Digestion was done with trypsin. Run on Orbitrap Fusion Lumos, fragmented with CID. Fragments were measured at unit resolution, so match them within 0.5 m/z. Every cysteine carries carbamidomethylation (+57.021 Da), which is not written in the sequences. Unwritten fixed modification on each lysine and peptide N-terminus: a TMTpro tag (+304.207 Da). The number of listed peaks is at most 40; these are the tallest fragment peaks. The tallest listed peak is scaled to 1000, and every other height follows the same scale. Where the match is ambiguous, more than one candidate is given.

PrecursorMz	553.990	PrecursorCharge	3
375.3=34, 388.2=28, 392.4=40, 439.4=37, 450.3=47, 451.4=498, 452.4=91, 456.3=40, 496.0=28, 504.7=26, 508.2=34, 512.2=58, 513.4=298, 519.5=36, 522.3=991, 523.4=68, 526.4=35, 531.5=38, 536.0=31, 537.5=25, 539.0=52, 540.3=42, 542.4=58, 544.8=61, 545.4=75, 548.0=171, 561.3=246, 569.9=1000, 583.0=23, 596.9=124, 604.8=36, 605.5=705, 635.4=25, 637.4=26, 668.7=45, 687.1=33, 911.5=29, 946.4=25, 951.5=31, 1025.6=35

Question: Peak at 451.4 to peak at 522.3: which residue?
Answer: The separation is 70.9, consistent with alanine (A) at residue mass 71.0.

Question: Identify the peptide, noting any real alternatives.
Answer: {"YSDLQNLAK": "near certain, 99%"}

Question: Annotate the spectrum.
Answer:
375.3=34 y4++, 388.2=28 ?, 392.4=40 ?, 439.4=37 y5++, 450.3=47 ?, 451.4=498 y1, 452.4=91 y1 iso1, 456.3=40 b5++, 496.0=28 y6++, 504.7=26 ?, 508.2=34 ?, 512.2=58 ?, 513.4=298 b6++, 519.5=36 ?, 522.3=991 y2, 523.4=68 y2 iso1, 526.4=35 ?, 531.5=38 ?, 536.0=31 ?, 537.5=25 ?, 539.0=52 ?, 540.3=42 ?, 542.4=58 ?, 544.8=61 ?, 545.4=75 ?, 548.0=171 parent-H2O+++, 561.3=246 ?, 569.9=1000 b7++, 583.0=23 ?, 596.9=124 y8++, 604.8=36 ?, 605.5=705 b8++, 635.4=25 y3, 637.4=26 ?, 668.7=45 ?, 687.1=33 ?, 911.5=29 b5, 946.4=25 ?, 951.5=31 ?, 1025.6=35 b6

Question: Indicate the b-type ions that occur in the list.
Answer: b5, b6, b7 and b8.

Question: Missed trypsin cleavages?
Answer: No.